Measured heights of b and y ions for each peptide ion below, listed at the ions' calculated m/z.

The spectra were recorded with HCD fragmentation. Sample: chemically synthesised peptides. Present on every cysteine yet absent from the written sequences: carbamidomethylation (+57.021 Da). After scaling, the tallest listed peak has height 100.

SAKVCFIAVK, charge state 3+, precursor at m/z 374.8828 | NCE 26
m/z: 877.460; rel_int: 2.7; assignment: b8
m/z: 836.470; rel_int: 36.6; assignment: y7
m/z: 806.423; rel_int: 1.6; assignment: b7
m/z: 737.401; rel_int: 28.8; assignment: y6
m/z: 693.339; rel_int: 50.5; assignment: b6
m/z: 577.371; rel_int: 26.0; assignment: y5
m/z: 546.270; rel_int: 57.5; assignment: b5
m/z: 518.305; rel_int: 40.7; assignment: y9++
m/z: 482.786; rel_int: 52.1; assignment: y8++
m/z: 430.302; rel_int: 57.7; assignment: y4
m/z: 386.240; rel_int: 14.5; assignment: b4
m/z: 369.204; rel_int: 1.2; assignment: y6++
m/z: 347.173; rel_int: 1.5; assignment: b6++
m/z: 317.218; rel_int: 100.0; assignment: y3
m/z: 287.171; rel_int: 2.8; assignment: b3
m/z: 273.639; rel_int: 12.4; assignment: b5++
m/z: 246.181; rel_int: 41.6; assignment: y2
m/z: 215.655; rel_int: 2.4; assignment: y4++
m/z: 159.113; rel_int: 2.0; assignment: y3++
m/z: 159.076; rel_int: 17.9; assignment: b2
m/z: 147.113; rel_int: 86.7; assignment: y1

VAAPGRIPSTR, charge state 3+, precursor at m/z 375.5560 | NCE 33
m/z: 573.336; rel_int: 4.4; assignment: y5
m/z: 513.296; rel_int: 100.0; assignment: y10++
m/z: 477.778; rel_int: 75.9; assignment: y9++
m/z: 460.251; rel_int: 12.6; assignment: y4
m/z: 442.259; rel_int: 85.4; assignment: y8++
m/z: 393.733; rel_int: 12.7; assignment: y7++
m/z: 363.199; rel_int: 1.8; assignment: y3
m/z: 242.150; rel_int: 4.6; assignment: b3
m/z: 175.119; rel_int: 40.1; assignment: y1
m/z: 171.113; rel_int: 33.2; assignment: b2

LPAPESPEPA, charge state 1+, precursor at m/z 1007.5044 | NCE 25
m/z: 918.457; rel_int: 3.5; assignment: b9
m/z: 894.420; rel_int: 20.9; assignment: y9
m/z: 821.404; rel_int: 92.0; assignment: b8
m/z: 797.368; rel_int: 25.2; assignment: y8
m/z: 726.330; rel_int: 100.0; assignment: y7
m/z: 692.361; rel_int: 3.1; assignment: b7
m/z: 595.309; rel_int: 48.2; assignment: b6
m/z: 508.277; rel_int: 16.3; assignment: b5
m/z: 500.235; rel_int: 12.4; assignment: y5
m/z: 413.203; rel_int: 23.8; assignment: y4
m/z: 379.234; rel_int: 3.6; assignment: b4
m/z: 316.150; rel_int: 2.5; assignment: y3
m/z: 211.144; rel_int: 3.6; assignment: b2
m/z: 187.108; rel_int: 13.8; assignment: y2

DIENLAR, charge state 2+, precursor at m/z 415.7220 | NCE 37
m/z: 715.410; rel_int: 0.6; assignment: y6
m/z: 602.326; rel_int: 100.0; assignment: y5
m/z: 473.283; rel_int: 47.6; assignment: y4
m/z: 359.240; rel_int: 13.9; assignment: y3
m/z: 358.161; rel_int: 0.8; assignment: b3
m/z: 246.156; rel_int: 22.0; assignment: y2
m/z: 175.119; rel_int: 47.0; assignment: y1

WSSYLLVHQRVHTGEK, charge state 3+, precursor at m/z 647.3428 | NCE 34
m/z: 1190.639; rel_int: 5.4; assignment: y10
m/z: 1091.570; rel_int: 9.7; assignment: y9
m/z: 954.512; rel_int: 4.6; assignment: y8
m/z: 877.471; rel_int: 11.1; assignment: y15++
m/z: 833.955; rel_int: 11.0; assignment: y14++
m/z: 826.453; rel_int: 6.4; assignment: y7
m/z: 804.426; rel_int: 3.5; assignment: b13++
m/z: 790.439; rel_int: 7.7; assignment: y13++
m/z: 708.907; rel_int: 9.8; assignment: y12++
m/z: 652.365; rel_int: 9.9; assignment: y11++
m/z: 595.823; rel_int: 7.5; assignment: y10++
m/z: 571.283; rel_int: 4.5; assignment: y5
m/z: 546.289; rel_int: 8.7; assignment: y9++
m/z: 434.225; rel_int: 10.3; assignment: y4
m/z: 333.177; rel_int: 4.6; assignment: y3
m/z: 274.119; rel_int: 100.0; assignment: b2
m/z: 147.113; rel_int: 37.4; assignment: y1

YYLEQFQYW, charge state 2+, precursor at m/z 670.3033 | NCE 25
m/z: 1135.510; rel_int: 18.1; assignment: b8
m/z: 972.446; rel_int: 26.1; assignment: b7
m/z: 697.319; rel_int: 16.0; assignment: b5
m/z: 643.287; rel_int: 18.2; assignment: y4
m/z: 368.160; rel_int: 51.0; assignment: y2
m/z: 327.134; rel_int: 12.9; assignment: b2
m/z: 205.097; rel_int: 100.0; assignment: y1

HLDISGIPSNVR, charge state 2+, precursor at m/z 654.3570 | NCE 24
m/z: 1170.648; rel_int: 16.2; assignment: y11
m/z: 1133.595; rel_int: 1.5; assignment: b11
m/z: 1057.564; rel_int: 81.9; assignment: y10
m/z: 1034.526; rel_int: 0.7; assignment: b10
m/z: 942.537; rel_int: 19.5; assignment: y9
m/z: 920.484; rel_int: 0.5; assignment: b9
m/z: 833.452; rel_int: 0.5; assignment: b8
m/z: 829.453; rel_int: 41.9; assignment: y8
m/z: 742.421; rel_int: 21.4; assignment: y7
m/z: 736.399; rel_int: 33.6; assignment: b7
m/z: 685.399; rel_int: 4.9; assignment: y6
m/z: 623.315; rel_int: 6.4; assignment: b6
m/z: 585.828; rel_int: 1.9; assignment: y11++
m/z: 572.315; rel_int: 54.9; assignment: y5
m/z: 567.301; rel_int: 2.2; assignment: b11++
m/z: 566.293; rel_int: 12.5; assignment: b5
m/z: 479.261; rel_int: 32.0; assignment: b4
m/z: 475.262; rel_int: 1.1; assignment: y4
m/z: 471.772; rel_int: 0.3; assignment: y9++
m/z: 388.230; rel_int: 0.4; assignment: y3
m/z: 366.177; rel_int: 28.4; assignment: b3
m/z: 274.187; rel_int: 0.8; assignment: y2
m/z: 251.150; rel_int: 100.0; assignment: b2
m/z: 175.119; rel_int: 3.6; assignment: y1

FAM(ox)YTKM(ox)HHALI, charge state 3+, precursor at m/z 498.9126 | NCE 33
m/z: 1129.582; rel_int: 9.2; assignment: y9
m/z: 1042.448; rel_int: 11.6; assignment: b8
m/z: 966.519; rel_int: 12.8; assignment: y8
m/z: 865.471; rel_int: 11.6; assignment: y7
m/z: 758.354; rel_int: 3.5; assignment: b6
m/z: 737.376; rel_int: 17.1; assignment: y6
m/z: 682.318; rel_int: 14.6; assignment: b11++
m/z: 674.331; rel_int: 70.8; assignment: y11++
m/z: 638.812; rel_int: 51.6; assignment: y10++
m/z: 625.776; rel_int: 57.8; assignment: b10++
m/z: 590.341; rel_int: 27.0; assignment: y5
m/z: 565.295; rel_int: 45.0; assignment: y9++
m/z: 521.728; rel_int: 11.4; assignment: b8++
m/z: 483.763; rel_int: 18.6; assignment: y8++
m/z: 453.282; rel_int: 29.0; assignment: y4
m/z: 433.239; rel_int: 9.4; assignment: y7++
m/z: 369.192; rel_int: 3.7; assignment: y6++
m/z: 366.148; rel_int: 45.8; assignment: b3
m/z: 316.223; rel_int: 4.1; assignment: y3
m/z: 245.186; rel_int: 45.7; assignment: y2
m/z: 219.113; rel_int: 100.0; assignment: b2
m/z: 132.102; rel_int: 77.4; assignment: y1

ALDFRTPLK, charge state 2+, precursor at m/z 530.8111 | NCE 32
m/z: 989.578; rel_int: 4.9; assignment: y8
m/z: 914.509; rel_int: 47.0; assignment: b8
m/z: 876.494; rel_int: 100.0; assignment: y7
m/z: 801.425; rel_int: 3.5; assignment: b7
m/z: 761.467; rel_int: 36.9; assignment: y6
m/z: 704.373; rel_int: 24.3; assignment: b6
m/z: 614.398; rel_int: 8.6; assignment: y5
m/z: 603.325; rel_int: 9.1; assignment: b5
m/z: 495.293; rel_int: 30.3; assignment: y8++
m/z: 458.297; rel_int: 4.8; assignment: y4
m/z: 457.758; rel_int: 0.8; assignment: b8++
m/z: 438.751; rel_int: 15.1; assignment: y7++
m/z: 401.216; rel_int: 4.7; assignment: b7++
m/z: 381.237; rel_int: 42.0; assignment: y6++
m/z: 357.250; rel_int: 11.9; assignment: y3
m/z: 352.690; rel_int: 4.8; assignment: b6++
m/z: 302.166; rel_int: 0.5; assignment: b5++
m/z: 300.155; rel_int: 14.1; assignment: b3
m/z: 260.197; rel_int: 3.8; assignment: y2
m/z: 185.128; rel_int: 32.8; assignment: b2
m/z: 147.113; rel_int: 47.4; assignment: y1

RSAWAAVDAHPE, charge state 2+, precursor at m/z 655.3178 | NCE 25
m/z: 1065.522; rel_int: 66.7; assignment: b10
m/z: 928.464; rel_int: 35.8; assignment: b9
m/z: 857.426; rel_int: 43.3; assignment: b8
m/z: 742.399; rel_int: 3.1; assignment: b7
m/z: 738.342; rel_int: 1.1; assignment: y7
m/z: 643.331; rel_int: 3.1; assignment: b6
m/z: 581.791; rel_int: 6.1; assignment: b11++
m/z: 572.294; rel_int: 1.2; assignment: b5
m/z: 568.236; rel_int: 2.2; assignment: y5
m/z: 533.265; rel_int: 72.6; assignment: b10++
m/z: 501.257; rel_int: 1.4; assignment: b4
m/z: 464.735; rel_int: 1.1; assignment: b9++
m/z: 453.209; rel_int: 26.8; assignment: y4
m/z: 429.217; rel_int: 3.2; assignment: b8++
m/z: 382.172; rel_int: 6.3; assignment: y3
m/z: 371.703; rel_int: 2.4; assignment: b7++
m/z: 245.113; rel_int: 100.0; assignment: y2
m/z: 148.060; rel_int: 7.1; assignment: y1

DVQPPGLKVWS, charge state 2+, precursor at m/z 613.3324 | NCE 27
m/z: 1120.615; rel_int: 1.1; assignment: b10
m/z: 1011.562; rel_int: 0.9; assignment: y9
m/z: 934.536; rel_int: 8.3; assignment: b9
m/z: 883.504; rel_int: 100.0; assignment: y8
m/z: 835.467; rel_int: 0.8; assignment: b8
m/z: 786.451; rel_int: 12.4; assignment: y7
m/z: 707.372; rel_int: 1.6; assignment: b7
m/z: 689.398; rel_int: 1.9; assignment: y6
m/z: 632.377; rel_int: 0.6; assignment: y5
m/z: 560.811; rel_int: 4.0; assignment: b10++
m/z: 519.293; rel_int: 5.5; assignment: y4
m/z: 506.285; rel_int: 3.6; assignment: y9++
m/z: 467.771; rel_int: 0.6; assignment: b9++
m/z: 442.255; rel_int: 45.2; assignment: y8++
m/z: 440.214; rel_int: 3.2; assignment: b4
m/z: 418.237; rel_int: 0.3; assignment: b8++
m/z: 393.729; rel_int: 7.9; assignment: y7++
m/z: 391.198; rel_int: 0.5; assignment: y3
m/z: 343.161; rel_int: 37.7; assignment: b3
m/z: 292.129; rel_int: 7.4; assignment: y2
m/z: 215.103; rel_int: 32.1; assignment: b2
m/z: 106.050; rel_int: 3.1; assignment: y1

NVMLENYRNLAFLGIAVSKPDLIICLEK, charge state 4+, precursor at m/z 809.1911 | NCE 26
m/z: 1414.797; rel_int: 8.3; assignment: y12
m/z: 1318.657; rel_int: 9.9; assignment: b11
m/z: 1315.729; rel_int: 16.2; assignment: y11
m/z: 1100.602; rel_int: 67.3; assignment: y9
m/z: 1040.571; rel_int: 8.6; assignment: y27+++
m/z: 1007.549; rel_int: 100.0; assignment: y26+++
m/z: 994.068; rel_int: 9.4; assignment: y18++
m/z: 963.868; rel_int: 44.8; assignment: y25+++
m/z: 958.550; rel_int: 24.3; assignment: y17++
m/z: 926.174; rel_int: 24.3; assignment: y24+++
m/z: 910.480; rel_int: 5.1; assignment: b16++
m/z: 888.522; rel_int: 5.1; assignment: y7
m/z: 885.016; rel_int: 17.9; assignment: y16++
m/z: 883.160; rel_int: 9.0; assignment: y23+++
m/z: 828.474; rel_int: 59.2; assignment: y15++
m/z: 799.963; rel_int: 21.9; assignment: y14++
m/z: 744.405; rel_int: 10.7; assignment: b20+++
m/z: 743.421; rel_int: 31.8; assignment: y13++
m/z: 733.366; rel_int: 8.6; assignment: b12++
m/z: 707.902; rel_int: 16.6; assignment: y12++
m/z: 662.354; rel_int: 12.5; assignment: y5
m/z: 659.832; rel_int: 12.7; assignment: b11++
m/z: 658.368; rel_int: 13.4; assignment: y11++
m/z: 624.314; rel_int: 13.7; assignment: b10++
m/z: 614.852; rel_int: 12.1; assignment: y10++
m/z: 587.286; rel_int: 4.3; assignment: b5
m/z: 567.772; rel_int: 12.2; assignment: b9++
m/z: 550.805; rel_int: 6.4; assignment: y9++
m/z: 549.270; rel_int: 10.1; assignment: y4
m/z: 510.750; rel_int: 3.2; assignment: b8++
m/z: 458.243; rel_int: 6.6; assignment: b4
m/z: 439.248; rel_int: 3.9; assignment: y11+++
m/z: 389.239; rel_int: 5.1; assignment: y3
m/z: 345.159; rel_int: 35.7; assignment: b3
m/z: 276.155; rel_int: 6.5; assignment: y2
m/z: 214.119; rel_int: 97.5; assignment: b2
m/z: 147.113; rel_int: 17.8; assignment: y1

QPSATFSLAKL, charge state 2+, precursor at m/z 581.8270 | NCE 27
m/z: 1031.552; rel_int: 20.0; assignment: b10
m/z: 937.535; rel_int: 59.0; assignment: y9
m/z: 903.457; rel_int: 16.7; assignment: b9
m/z: 850.503; rel_int: 19.3; assignment: y8
m/z: 779.466; rel_int: 63.8; assignment: y7
m/z: 678.419; rel_int: 72.8; assignment: y6
m/z: 531.350; rel_int: 36.1; assignment: y5
m/z: 517.798; rel_int: 18.0; assignment: y10++
m/z: 516.280; rel_int: 47.6; assignment: b10++
m/z: 444.318; rel_int: 13.8; assignment: y4
m/z: 331.234; rel_int: 32.2; assignment: y3
m/z: 260.197; rel_int: 68.3; assignment: y2
m/z: 132.102; rel_int: 100.0; assignment: y1

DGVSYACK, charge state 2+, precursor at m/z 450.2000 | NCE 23
m/z: 784.366; rel_int: 5.8; assignment: y7
m/z: 727.344; rel_int: 12.0; assignment: y6
m/z: 628.276; rel_int: 100.0; assignment: y5
m/z: 541.244; rel_int: 26.0; assignment: y4
m/z: 378.181; rel_int: 13.8; assignment: y3
m/z: 364.176; rel_int: 5.8; assignment: y6++
m/z: 359.156; rel_int: 4.8; assignment: b4
m/z: 307.143; rel_int: 5.5; assignment: y2
m/z: 272.124; rel_int: 16.0; assignment: b3
m/z: 173.056; rel_int: 5.5; assignment: b2
m/z: 147.113; rel_int: 24.9; assignment: y1